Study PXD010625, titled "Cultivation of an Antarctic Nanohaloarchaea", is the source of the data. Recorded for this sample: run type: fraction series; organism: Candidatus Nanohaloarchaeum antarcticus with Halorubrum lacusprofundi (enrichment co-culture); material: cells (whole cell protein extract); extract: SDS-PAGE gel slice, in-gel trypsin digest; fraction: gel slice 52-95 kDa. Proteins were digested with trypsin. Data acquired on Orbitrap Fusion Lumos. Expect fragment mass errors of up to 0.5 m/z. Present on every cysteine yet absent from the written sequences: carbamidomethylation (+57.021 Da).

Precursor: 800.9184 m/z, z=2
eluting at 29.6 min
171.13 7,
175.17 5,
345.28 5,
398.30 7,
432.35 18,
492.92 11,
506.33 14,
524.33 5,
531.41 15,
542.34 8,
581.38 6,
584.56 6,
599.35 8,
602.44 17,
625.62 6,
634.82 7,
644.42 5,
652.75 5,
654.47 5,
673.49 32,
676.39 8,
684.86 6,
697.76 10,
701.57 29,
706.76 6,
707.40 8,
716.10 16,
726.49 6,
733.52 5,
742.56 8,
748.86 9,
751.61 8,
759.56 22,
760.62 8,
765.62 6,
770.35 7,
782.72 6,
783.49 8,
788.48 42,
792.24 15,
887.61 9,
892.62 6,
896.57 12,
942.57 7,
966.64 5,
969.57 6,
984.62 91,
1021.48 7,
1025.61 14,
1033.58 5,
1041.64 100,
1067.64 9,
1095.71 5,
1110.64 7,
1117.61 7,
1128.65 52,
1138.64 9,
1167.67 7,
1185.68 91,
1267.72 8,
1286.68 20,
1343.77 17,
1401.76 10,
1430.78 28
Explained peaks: y1 at 175.17, y3 at 345.28, y4 at 432.35, y5 at 531.41, y6 at 602.44, y7 at 673.49, y8 at 788.48, y9 at 887.61, y10 at 984.62, y10++ at 492.92, y11 at 1041.64, y12 at 1128.65, y13 at 1185.68, y14 at 1286.68, y15 at 1343.77, y16 at 1430.78, y16++ at 716.10, y17++ at 751.61, b2 at 171.13, y10-H2O at 966.64, y12-H2O at 1110.64, y13-H2O at 1167.67, b5-H2O at 398.30, b7-H2O at 542.34, b8-H2O at 599.35, p-H2O++ at 792.24
Top candidate: VASGTGSGPVDAAVSAVR (high, 99%)
Chemical formula: C66H113N21O25 | Precursor mass error: +0.4 ppm | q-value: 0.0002 | Precursor neutral mass: 1599.822 Da | Residues whose order the peaks leave open: A16-V17